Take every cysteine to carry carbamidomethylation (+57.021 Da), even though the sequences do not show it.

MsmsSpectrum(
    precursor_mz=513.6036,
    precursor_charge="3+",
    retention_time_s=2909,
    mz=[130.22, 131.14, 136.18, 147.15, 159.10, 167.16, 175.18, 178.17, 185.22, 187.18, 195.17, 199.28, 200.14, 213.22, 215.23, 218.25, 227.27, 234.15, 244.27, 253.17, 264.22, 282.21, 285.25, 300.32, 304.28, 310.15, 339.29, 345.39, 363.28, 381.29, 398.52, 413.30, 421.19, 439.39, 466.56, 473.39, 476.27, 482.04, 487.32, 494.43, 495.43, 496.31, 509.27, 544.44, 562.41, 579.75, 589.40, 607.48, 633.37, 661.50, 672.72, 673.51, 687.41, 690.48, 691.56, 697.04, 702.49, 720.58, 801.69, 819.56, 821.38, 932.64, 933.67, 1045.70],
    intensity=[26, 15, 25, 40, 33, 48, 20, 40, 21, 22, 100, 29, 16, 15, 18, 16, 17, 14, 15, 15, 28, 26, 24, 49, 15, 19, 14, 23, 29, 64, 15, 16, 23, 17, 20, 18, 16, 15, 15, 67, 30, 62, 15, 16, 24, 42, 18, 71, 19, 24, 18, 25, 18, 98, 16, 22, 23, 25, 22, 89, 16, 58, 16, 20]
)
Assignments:
  147.15 y1
  218.25 y2
  496.31 y4
  633.37 y5
  690.48 y6
  819.56 y7
  932.64 y8
  1045.70 y9
  195.17 b2
  282.21 b3
  494.43 b5
  607.48 b6
  304.28 b6^2
  720.58 b7
  661.50 b12^2
  697.04 b13^2
  130.22 y1-NH3
  264.22 b3-H2O
  702.49 b7-H2O
  167.16 a2
  363.28 b4-H2O or y3-H2O
  381.29 y3 or b4
  579.75 y10^2 or b11^2
  136.18 immonium Y
  691.56 y6 iso1
  933.67 y8 iso1
Peptide candidates: {"GHSVLLLEGHDYAK": 0.99}
PTMs: none
Precursor mass error: +0.1 ppm
Cleavages seen: 10 of 13
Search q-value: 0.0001
From protein: Glycerol-3-phosphate dehydrogenase (DR_1019, Q9RVK8)
Species: Deinococcus radiodurans
Precursor neutral mass: 1537.789 Da
Stretches of unproven order: G1-H2, V4-L5, D11-Y12

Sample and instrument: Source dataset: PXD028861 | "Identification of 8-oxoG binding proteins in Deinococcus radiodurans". Species sampled: Deinococcus radiodurans R1 = ATCC 13939 = DSM 20539. Sample conditions: strain: R1 (ATCC 13939); material: whole-cell lysate; genotype: wild type; treatment: 8-oxoG-modified RNA bait; medium: TGY; time: harvested at OD600 0.8; extract: RNA affinity pull-down eluate. Protein cleavage by trypsin. MS2 fragmentation method: HCD. Low-resolution MS/MS; allow 0.5 m/z on fragment masses.